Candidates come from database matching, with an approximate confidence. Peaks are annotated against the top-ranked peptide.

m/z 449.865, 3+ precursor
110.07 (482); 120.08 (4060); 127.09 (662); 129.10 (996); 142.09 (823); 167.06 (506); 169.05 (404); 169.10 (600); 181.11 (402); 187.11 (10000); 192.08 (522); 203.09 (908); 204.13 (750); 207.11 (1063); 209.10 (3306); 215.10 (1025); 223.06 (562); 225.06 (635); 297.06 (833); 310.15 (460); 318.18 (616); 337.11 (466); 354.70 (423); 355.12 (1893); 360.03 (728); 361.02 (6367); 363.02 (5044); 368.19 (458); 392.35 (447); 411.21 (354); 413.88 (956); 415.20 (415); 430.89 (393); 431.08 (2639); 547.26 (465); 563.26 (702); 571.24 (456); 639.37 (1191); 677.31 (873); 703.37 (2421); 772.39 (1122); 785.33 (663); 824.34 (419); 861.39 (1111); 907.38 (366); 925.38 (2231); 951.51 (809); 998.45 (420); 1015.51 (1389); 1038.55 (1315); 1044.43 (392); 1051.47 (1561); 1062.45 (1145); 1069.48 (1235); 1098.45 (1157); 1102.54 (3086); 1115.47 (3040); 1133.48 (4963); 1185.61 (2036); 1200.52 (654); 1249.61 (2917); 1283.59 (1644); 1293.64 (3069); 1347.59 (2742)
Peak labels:
ion	m/z
y2	204.13
y3	318.18
y5	563.26
y6	677.31
y7	824.34
y8	925.38
y9	1062.45
y10	1133.48
b2	215.10
b7	785.33
y1-H2O	129.10
y4-NH3	415.20
y8-CH4SO	861.39
y8-H2O	907.38
y9-CH4SO	998.45
y9-H2O	1044.43
y10-CH4SO	1069.48
y10-H2O	1115.47
a2	187.11
internal AHT	310.15
imm(H)	110.07
Proposed peptide: DVAHTM[Oxidation]NMNNGK (0.99)
Modifications: oxidation on M6 | Molecular formula: C52H86N18O20S2 | Share of listed intensity explained: 34% | Bond coverage: 8 of 11 | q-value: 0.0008 | Order not shown by the fragments: D1-V2, M8-N9, G11-K12

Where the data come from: The specimen is from Exaiptasia diaphana. Digestion was done with trypsin. Where isotope peaks gave a fragment's charge, it was converted to its singly charged m/z.